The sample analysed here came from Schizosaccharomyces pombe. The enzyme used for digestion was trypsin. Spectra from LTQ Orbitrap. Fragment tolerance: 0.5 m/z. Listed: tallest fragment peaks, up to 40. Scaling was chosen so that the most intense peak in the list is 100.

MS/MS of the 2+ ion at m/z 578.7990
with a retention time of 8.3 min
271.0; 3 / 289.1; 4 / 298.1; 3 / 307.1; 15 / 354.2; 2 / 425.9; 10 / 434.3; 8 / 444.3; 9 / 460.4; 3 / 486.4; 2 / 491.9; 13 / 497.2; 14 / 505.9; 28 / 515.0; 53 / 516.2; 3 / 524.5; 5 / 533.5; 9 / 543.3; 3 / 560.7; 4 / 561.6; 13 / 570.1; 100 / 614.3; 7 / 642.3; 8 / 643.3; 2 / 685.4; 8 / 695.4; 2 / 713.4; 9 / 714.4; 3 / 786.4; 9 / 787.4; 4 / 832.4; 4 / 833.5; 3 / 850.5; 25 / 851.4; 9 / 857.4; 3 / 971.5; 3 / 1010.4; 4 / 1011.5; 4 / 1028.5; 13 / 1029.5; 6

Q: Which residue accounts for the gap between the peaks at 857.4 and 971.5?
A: Peak-to-peak difference 114.1; matches asparagine (N), residue mass 114.0.

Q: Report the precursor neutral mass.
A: Computed: 1155.583 Da. Method: (m/z − 1.00728) × 2.

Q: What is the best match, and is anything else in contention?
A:
#1 KGNATAVAHC(cam)K (0.99)

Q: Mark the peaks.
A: prec-18^2 = 570.1; y10^2 = 515.0; b10^2 or y10-18^2 = 505.9; b9 = 850.5; y2 = 307.1; y4-18 = 497.2; y10 = 1028.5; b9^2 = 425.9; b9 isotope = 851.4; y7 = 786.4; y3 = 444.3; b8 = 713.4; y6 = 685.4; b7 = 642.3; y10 isotope = 1029.5; y2-18 = 289.1; y7 isotope = 787.4; b9-18 = 832.4; b6 = 543.3; y9 = 971.5; y8 = 857.4; b8 isotope = 714.4; b8-18 = 695.4; b7 isotope = 643.3; y9^2 = 486.4; b4-17 = 354.2

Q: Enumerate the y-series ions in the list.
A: y2, y3, y6, y7, y8, y9 and y10.

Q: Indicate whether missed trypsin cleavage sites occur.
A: 1: after K1.

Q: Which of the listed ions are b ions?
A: b6, b7, b8 and b9.

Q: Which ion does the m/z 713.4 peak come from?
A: The ion observed at m/z 713.4 is b8. It represents the first 8 residues (KGNATAVA), charge 1+.